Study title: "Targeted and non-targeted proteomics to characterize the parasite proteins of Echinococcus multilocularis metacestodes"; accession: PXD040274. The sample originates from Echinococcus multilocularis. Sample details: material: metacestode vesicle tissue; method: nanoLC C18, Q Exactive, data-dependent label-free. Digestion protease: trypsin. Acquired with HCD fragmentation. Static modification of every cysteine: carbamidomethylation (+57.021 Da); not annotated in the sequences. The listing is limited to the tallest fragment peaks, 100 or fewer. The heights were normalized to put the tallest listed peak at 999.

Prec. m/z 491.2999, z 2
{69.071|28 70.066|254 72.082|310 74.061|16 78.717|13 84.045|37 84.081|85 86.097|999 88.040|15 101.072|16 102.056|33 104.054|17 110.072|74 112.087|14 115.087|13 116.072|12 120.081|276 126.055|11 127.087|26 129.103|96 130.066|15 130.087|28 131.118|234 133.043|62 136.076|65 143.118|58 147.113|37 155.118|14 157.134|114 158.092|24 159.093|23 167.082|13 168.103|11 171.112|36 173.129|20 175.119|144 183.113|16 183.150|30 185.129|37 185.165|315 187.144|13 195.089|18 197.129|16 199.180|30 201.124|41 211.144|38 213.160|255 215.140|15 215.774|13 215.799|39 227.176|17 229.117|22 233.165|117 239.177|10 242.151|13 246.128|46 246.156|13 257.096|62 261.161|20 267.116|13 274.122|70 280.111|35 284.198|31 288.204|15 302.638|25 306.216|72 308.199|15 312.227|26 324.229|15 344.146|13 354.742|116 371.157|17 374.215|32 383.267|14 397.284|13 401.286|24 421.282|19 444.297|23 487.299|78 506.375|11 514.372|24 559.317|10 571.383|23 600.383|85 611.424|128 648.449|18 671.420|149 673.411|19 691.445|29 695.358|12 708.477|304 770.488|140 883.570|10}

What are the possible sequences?
ICPPLLLR
ID confidence: very strong, 99%

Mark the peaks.
immonium L/I at 86.097, y(6) at 708.477, immonium P at 70.066, y(1) at 175.119, y(5) at 611.424, y(6)++ at 354.742, y(5)++ at 306.216, b(2) at 274.122, immonium C(cam) at 133.043, a(2) at 246.128, y(6)-NH3 at 691.445, y(4) at 514.372, y(3) at 401.286, y(1)-NH3 at 158.092, internal PPLL at 421.282, internal PLL at 324.229, y(2) at 288.204, internal PPL at 308.199, immonium R-NH3 at 112.087
Apparently also in the isolation window: VLVAILQAR, charge 2, m/z 491.82; its peaks: b(2) at 213.160, y(2) at 246.156, b(3) at 312.227, y(3) at 374.215, b(4) at 383.267, y(4) at 487.299, y(5) at 600.383, y(6) at 671.420, y(7) at 770.488, y(8) at 883.570